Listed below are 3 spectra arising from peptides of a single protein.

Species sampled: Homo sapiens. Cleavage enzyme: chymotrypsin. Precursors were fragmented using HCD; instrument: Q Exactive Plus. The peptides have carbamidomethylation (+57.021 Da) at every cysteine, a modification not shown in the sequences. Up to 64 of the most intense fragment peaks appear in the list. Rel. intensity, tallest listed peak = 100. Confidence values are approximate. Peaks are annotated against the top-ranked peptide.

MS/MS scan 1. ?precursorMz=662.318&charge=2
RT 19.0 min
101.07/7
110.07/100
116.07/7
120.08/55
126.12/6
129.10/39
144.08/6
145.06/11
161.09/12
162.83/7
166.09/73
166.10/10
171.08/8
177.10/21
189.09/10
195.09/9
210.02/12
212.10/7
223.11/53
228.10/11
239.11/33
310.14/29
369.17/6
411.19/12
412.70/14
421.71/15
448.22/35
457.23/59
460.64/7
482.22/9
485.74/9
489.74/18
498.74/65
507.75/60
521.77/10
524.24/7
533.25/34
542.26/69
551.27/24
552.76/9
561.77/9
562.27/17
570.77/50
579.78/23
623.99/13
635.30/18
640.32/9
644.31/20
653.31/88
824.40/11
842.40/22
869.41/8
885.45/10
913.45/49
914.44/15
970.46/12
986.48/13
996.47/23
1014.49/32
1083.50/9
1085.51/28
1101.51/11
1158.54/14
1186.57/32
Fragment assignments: y1 +F at 166.09, y2 +G at 223.11, y3 +S at 310.14, y4 +T at 411.19, y5 +A at 482.22, y11 at 1085.51, y12 +T at 1186.57, b2 +HT at 239.11, b8 at 842.40, b8++ at 421.71, b9 +A at 913.45, b9++ at 457.23, b10 +T at 1014.49, b10++ at 507.75, b11 +S at 1101.51, b11++ at 551.27, b12 +G at 1158.54, b12++ at 579.78, b8-H2O at 824.40, b8-H2O++ at 412.70, b9-H2O++ at 448.22, b10-H2O at 996.47, b10-H2O++ at 498.74, b11-H2O at 1083.50, b11-H2O++ at 542.26, b12-H2O++ at 570.77, a9 at 885.45, precursor-H2O++ at 653.31, SG internal at 145.06, TS-CO internal at 161.09, TS-H2O internal at 171.08, TS internal at 189.09, immonium H at 110.07, immonium F at 120.08
Peptide call: HTSRATSTATSGF
Posterior probability: 99%

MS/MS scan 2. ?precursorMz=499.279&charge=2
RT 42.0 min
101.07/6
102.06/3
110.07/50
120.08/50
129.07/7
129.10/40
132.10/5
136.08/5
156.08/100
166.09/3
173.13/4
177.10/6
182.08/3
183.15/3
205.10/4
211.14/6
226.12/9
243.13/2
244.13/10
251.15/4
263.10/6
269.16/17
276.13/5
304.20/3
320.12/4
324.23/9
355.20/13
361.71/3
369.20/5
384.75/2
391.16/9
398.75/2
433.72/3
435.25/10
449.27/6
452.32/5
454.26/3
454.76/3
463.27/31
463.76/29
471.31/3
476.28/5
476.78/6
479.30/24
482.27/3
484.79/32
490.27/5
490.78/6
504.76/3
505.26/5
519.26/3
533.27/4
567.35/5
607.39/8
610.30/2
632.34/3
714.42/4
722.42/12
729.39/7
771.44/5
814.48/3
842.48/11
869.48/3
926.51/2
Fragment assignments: y1 +H at 156.08, y2 +L at 269.16, y4 +PI at 479.30, y5 +K at 607.39, y5++ at 304.20, y6 +D at 722.42, y6++ at 361.71, y7 +F at 869.48, y7++ at 435.25, y8 +G at 926.51, b2 +AG at 129.07, b3 +F at 276.13, b4 +D at 391.16, b5 +K at 519.26, b7 +PI at 729.39, b8 +L at 842.48, y2-H2O at 251.15, y8-H2O++ at 454.76, a2 at 101.07, a8 at 814.48, precursor-H2O++ at 490.27, GF-CO internal at 177.10, PI-CO internal at 183.15, GF internal at 205.10, PI internal at 211.14, DK internal at 244.13, FD internal at 263.10, GFD internal at 320.12, PIL internal at 324.23, KPIL internal at 452.32, immonium H at 110.07, immonium F at 120.08, precursor-H2O++ isotope at 490.78
Peptide call: AGFDKPILH
Posterior probability: 99%

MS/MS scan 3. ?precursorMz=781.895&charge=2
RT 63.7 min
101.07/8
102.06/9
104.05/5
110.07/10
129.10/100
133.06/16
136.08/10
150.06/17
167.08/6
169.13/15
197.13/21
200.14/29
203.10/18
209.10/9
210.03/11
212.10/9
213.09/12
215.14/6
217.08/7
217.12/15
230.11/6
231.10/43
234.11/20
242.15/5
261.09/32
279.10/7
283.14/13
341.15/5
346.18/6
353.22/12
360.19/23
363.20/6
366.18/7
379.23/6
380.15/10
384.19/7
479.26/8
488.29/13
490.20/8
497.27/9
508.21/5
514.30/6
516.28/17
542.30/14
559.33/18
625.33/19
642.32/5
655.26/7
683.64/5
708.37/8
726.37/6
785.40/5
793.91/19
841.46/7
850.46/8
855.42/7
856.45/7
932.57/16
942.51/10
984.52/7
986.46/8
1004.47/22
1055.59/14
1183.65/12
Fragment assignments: y1 +M at 150.06, y2 +E at 279.10, y3 +T at 380.15, y4 +Q at 508.21, y9 at 1004.47, b2 +AK at 200.14, b5 +PVY at 559.33, b8 +PGQ at 841.46, b9 +T at 942.51, b10 +L at 1055.59, b11 +Q at 1183.65, y2-H2O at 261.09, y4-H2O at 490.20, y9-H2O at 986.46, b4-NH3 at 379.23, b5-NH3 at 542.30, PGQ internal at 283.14, PVY internal at 360.19, PGQT internal at 384.19, KPVY internal at 488.29, PGQTL internal at 497.27, PGQTLQ internal at 625.33, PVYPGQ internal at 642.32, immonium Q at 101.07, immonium E at 102.06, immonium M at 104.05, immonium Y at 136.08
Peptide call: AKPVYPGQTLQTEM
Posterior probability: 99%

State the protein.
Peroxisomal multifunctional enzyme type 2 (HSD17B4, P51659).

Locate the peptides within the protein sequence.
HTSRATSTATSGF (312-324), AGFDKPILH (524-532), AKPVYPGQTLQTEM (564-577).

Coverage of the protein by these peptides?
36 of 736 residues (5%).